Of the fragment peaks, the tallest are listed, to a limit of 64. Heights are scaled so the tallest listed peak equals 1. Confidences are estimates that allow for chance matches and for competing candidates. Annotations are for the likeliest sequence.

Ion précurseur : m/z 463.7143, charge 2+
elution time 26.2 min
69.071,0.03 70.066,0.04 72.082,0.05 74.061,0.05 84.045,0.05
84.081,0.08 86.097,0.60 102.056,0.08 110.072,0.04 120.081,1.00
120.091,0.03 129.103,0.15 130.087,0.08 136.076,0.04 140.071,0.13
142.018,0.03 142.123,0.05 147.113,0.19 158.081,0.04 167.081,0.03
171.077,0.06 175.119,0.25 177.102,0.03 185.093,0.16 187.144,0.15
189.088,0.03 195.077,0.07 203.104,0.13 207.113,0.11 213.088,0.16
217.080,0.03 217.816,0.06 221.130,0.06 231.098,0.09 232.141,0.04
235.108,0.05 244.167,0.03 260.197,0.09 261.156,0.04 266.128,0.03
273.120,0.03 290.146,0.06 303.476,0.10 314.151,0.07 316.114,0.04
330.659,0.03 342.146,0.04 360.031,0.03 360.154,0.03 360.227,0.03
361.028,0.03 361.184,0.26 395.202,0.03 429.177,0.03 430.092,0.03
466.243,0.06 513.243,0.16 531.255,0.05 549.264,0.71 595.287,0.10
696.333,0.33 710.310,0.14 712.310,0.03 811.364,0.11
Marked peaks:
  175.12 y1 +R
  290.15 y2 +D
  361.18 y3 +A
  549.26 y5 +ST
  696.33 y6 +F
  231.10 b2 +ET
  273.12 y2-NH3
  531.26 y5-H2O
  266.13 y5-H2O(2+)
  213.09 b2-H2O
  360.15 b3-H2O
  102.06 a1
  203.10 a2
  171.08 internal-ST-H2O
  189.09 internal-ST
  207.11 internal-FS-CO
  235.11 internal-FS
  74.06 immonium T
  84.05 immonium E-H2O
  120.08 immonium F
Potential peptides:
1. ETFSTADR (confident, 99%)
Error: -0.1 ppm
Share of listed intensity explained: 51%
Bonds covered: 5 of 7
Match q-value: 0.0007
Measured neutral mass: 925.414 Da
Probable co-eluting peptide: ITDEAYGR/2 at m/z 462.72, with y2 232.14, y3 395.20, y4 466.24, y5 595.29, y6 710.31, y7 811.36

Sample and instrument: Taxonomy: Drosophila melanogaster. Conditions of this sample: material: cultured cells; medium: Schneider's Drosophila medium; time: 48 h. The enzyme used for digestion was trypsin. The fragmentation method was HCD, and the measurements were made on Q Exactive HF.